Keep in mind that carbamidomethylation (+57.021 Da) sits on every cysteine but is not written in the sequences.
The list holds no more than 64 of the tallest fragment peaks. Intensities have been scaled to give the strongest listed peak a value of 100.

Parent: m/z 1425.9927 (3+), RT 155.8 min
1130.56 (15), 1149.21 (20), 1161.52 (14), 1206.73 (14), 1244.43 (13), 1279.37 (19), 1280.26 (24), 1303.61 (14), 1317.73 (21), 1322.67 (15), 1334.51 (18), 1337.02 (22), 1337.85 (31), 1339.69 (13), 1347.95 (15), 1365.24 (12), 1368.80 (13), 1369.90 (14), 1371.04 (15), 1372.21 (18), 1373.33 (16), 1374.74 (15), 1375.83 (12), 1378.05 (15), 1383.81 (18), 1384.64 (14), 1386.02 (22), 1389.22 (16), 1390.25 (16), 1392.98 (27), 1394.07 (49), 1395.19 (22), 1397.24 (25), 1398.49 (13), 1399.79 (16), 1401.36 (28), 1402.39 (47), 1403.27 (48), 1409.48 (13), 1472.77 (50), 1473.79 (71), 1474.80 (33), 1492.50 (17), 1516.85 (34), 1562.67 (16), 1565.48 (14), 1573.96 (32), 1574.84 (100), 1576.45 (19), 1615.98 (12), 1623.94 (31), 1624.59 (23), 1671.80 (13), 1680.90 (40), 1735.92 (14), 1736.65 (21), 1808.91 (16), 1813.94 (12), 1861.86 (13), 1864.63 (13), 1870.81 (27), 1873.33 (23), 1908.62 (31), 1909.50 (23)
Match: M(+15.99)LSLAEQQLVDCAQDFNNHGCQGGLPSQAFEYILYN(+0.98)K
Certainty: 0.15
Close rivals: M(+15.99)LSLAEQQLVDCAQDFNN(+0.98)HGCQGGLPSQAFEYILYNK [0.10]; M(+15.99)LSLAEQQLVDCAQDFN(+0.98)NHGCQGGLPSQAFEYILYNK [0.10]; M(+15.99)LSLAEQQLVDCAQDFNNHGCQ(+0.98)GGLPSQAFEYILYNK [0.05]
Precursor neutral mass: 4274.956 Da
Explained peaks, taking the likeliest candidate:
y9	1161.52
y12	1473.79
y20 2+	1149.21
y24 2+	1401.36
y26 2+	1516.85
y27 2+	1573.96
y28 2+	1623.94
y33 2+	1908.62
b11	1244.43
b25 2+	1402.39
y12 M+1	1474.80

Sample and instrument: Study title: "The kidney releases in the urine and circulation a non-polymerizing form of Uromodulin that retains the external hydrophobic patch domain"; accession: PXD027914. Organism: Homo sapiens. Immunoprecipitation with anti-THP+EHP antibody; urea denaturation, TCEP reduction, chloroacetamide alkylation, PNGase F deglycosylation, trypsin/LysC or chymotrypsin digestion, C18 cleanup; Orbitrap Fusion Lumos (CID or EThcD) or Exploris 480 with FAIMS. Conditions of this sample: method: Orbitrap Fusion Lumos, trypsin digest, CID. Protease: trypsin. Fragmentation was done with CID. Fragment m/z values are accurate only to about 0.5.